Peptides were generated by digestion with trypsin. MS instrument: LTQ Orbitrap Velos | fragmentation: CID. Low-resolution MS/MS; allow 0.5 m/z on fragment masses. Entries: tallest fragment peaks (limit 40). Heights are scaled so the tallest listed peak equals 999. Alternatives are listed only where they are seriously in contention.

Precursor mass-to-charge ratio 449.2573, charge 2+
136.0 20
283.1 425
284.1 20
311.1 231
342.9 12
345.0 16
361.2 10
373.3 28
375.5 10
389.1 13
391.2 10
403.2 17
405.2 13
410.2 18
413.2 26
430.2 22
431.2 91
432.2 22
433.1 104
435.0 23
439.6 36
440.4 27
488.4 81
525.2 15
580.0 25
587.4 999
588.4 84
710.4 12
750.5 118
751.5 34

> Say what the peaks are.
373.3 = y3 +LIK, 488.4 = y4 +D, 587.4 = y5 +V, 750.5 = y6 +Y, 311.1 = b2 +FY, 410.2 = b3 +V, 751.5 = b6 +DLI, 283.1 = a2, 588.4 = y5 13C

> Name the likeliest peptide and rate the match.
FYVDLIK - 99%

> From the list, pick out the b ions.
b2, b3 and b6.

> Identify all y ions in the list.
y3, y4, y5 and y6.